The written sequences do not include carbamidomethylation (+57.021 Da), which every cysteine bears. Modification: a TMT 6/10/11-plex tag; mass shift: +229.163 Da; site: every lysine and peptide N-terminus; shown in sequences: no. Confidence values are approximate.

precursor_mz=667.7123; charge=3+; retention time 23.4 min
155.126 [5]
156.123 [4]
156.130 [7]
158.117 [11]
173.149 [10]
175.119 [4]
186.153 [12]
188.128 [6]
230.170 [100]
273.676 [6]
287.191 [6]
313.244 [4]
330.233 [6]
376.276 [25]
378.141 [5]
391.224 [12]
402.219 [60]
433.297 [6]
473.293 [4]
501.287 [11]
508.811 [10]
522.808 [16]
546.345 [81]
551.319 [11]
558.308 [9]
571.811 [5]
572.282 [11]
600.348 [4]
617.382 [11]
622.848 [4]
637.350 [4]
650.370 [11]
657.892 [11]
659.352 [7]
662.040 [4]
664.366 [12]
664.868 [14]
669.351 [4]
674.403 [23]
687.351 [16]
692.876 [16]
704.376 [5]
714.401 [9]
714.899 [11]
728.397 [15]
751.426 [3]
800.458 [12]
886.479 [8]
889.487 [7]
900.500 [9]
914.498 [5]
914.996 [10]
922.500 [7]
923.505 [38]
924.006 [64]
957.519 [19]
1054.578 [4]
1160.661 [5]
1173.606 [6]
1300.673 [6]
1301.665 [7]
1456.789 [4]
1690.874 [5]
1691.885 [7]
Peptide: GDVGEKGPEGAP(+15.99)GK
Assignment confidence: high, 90%
Not ruled out: none close
PTMs: oxidation on P12 | Chemical formula: C78[13C]12H148N19[15N]3O28 | Precursor mass error: +0.2 ppm | Cleavages seen: 12 of 13 | From protein: Collagen alpha-1(II) chain (Col2a1, P28481) | Position in protein: 768-781
What each peak is: whole tag at 230.170 | y3 at 546.345 | b2 at 402.219 | y1 at 376.276 | y5 at 674.403 | y8 at 957.519 | b5 at 687.351 | b10²⁺ at 692.876 | b6²⁺ at 522.808 | b11²⁺ at 728.397 | b9²⁺ isotope at 664.868 | b9²⁺ at 664.366 | y12²⁺ at 800.458 | b3 at 501.287 | y4 at 617.382 | y9²⁺ at 657.892 | b7²⁺ at 551.319 | b4 at 558.308 | y7 at 900.500 | a5 at 659.352 | b1 at 287.191 | y2 at 433.297 | y3²⁺ at 273.676 | parent-NH3³⁺ at 662.040 | a3 at 473.293

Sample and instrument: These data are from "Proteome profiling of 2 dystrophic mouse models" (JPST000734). Biological source: Mus musculus. Sample conditions: strain: C57BL/6 background; material: tibialis anterior muscle; health: mixed: healthy and Duchenne muscular dystrophy models; multiplexed genotypes: wild type, mdx, mdx52 (3 mice each); fraction: IEF fraction 59. Proteins were proteolysed with trypsin. Spectra from Q Exactive, fragmentation method HCD.